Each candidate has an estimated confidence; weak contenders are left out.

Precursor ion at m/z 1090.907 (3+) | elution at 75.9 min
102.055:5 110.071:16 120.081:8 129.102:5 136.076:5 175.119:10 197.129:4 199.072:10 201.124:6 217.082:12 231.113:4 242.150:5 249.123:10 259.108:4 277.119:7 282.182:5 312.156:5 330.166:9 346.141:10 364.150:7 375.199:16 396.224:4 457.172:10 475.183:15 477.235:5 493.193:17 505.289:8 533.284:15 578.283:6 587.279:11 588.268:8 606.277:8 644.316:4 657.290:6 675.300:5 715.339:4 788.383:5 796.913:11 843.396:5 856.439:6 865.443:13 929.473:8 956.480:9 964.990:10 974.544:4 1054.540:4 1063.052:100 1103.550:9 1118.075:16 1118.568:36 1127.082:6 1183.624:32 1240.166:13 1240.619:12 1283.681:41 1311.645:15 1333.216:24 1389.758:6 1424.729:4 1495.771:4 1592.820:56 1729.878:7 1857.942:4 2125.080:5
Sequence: EFSEIVSLLQPVAGAHPAIAHFLQQPDAER
P(correct): 99%
Modifications: none | Chemical formula: C148H228N40O44 | Calculated monoisotopic mass: 3269.6833 Da | Explained intensity: 93% | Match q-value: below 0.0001 | Neutral mass: 3269.699 Da
Peak annotations:
102.055 a1
110.071 H immonium
120.081 F immonium
175.119 y1
197.129 internal PV
199.072 internal SE-H2O
201.124 internal SL
217.082 internal SE
242.150 internal LQ
249.123 a2
259.108 b2-H2O
277.119 b2
282.182 internal PAI
312.156 internal SEI-H2O
330.166 internal SEI
346.141 b3-H2O
364.150 b3
375.199 y3
396.224 internal QPVA
475.183 b4-H2O
477.235 internal FSEI
493.193 b4
533.284 internal PVAGAH
578.283 a5
587.279 y5
588.268 b5-H2O
606.277 b5
715.339 y6
796.913 y14^2+
843.396 y7
856.439 y15-H2O^2+
865.443 y15^2+
929.473 y17^2+
956.480 y8
964.990 y18^2+
1054.540 y20-NH3^2+
1063.052 y20^2+
1103.550 y9
1118.075 y21-H2O^2+
1118.568 y21-NH3^2+
1127.082 y21^2+
1183.624 y22^2+
1240.166 y23^2+
1240.619 y10
1283.681 y24^2+
1311.645 y11
1333.216 y25^2+
1389.758 y26^2+
1424.729 y12
1495.771 y13
1592.820 y14
1729.878 y15
1857.942 y17
2125.080 y20

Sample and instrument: The protein sample was treated with trypsin for digestion. Fragmentation used: HCD.